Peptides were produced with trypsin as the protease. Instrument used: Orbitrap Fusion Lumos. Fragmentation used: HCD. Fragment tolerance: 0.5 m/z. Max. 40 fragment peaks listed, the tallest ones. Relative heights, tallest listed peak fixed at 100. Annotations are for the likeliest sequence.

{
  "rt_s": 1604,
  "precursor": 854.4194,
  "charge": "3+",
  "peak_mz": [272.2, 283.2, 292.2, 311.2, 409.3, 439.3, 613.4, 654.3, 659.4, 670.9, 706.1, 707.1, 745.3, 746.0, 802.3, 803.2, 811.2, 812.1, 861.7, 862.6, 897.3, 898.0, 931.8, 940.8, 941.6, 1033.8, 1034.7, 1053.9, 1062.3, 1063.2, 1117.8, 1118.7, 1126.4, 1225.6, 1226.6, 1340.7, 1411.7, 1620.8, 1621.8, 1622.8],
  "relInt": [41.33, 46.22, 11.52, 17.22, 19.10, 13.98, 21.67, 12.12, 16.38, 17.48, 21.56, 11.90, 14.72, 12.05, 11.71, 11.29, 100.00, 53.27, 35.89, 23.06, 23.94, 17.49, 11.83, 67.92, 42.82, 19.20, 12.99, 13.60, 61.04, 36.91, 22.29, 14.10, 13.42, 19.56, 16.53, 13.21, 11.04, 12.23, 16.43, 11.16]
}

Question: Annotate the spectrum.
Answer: y2 +PR = 272.2, y3 +H = 409.3, y5 +IH = 659.4, y11 = 1225.6, y11++ = 613.4, y13++ +AN = 706.1, y15 +PI = 1620.8, y15++ = 811.2, y16++ +T = 861.7, y17++ +A = 897.3, y18++ +S = 940.8, y19++ +W = 1033.8, y20++ +G = 1062.3, y21++ +Q = 1126.4, b2 +FY = 311.2, b3 +Q = 439.3, a2 = 283.2, a5 = 654.3, y11 13C = 1226.6

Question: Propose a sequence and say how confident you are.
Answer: FYQGWSATPIANGSLGHDIHHPR (confident, 99%)

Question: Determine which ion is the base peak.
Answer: The annotation at m/z 811.2 is y15++, which stands for the last 15 residues (PIANGSLGHDIHHPR), charge 2+.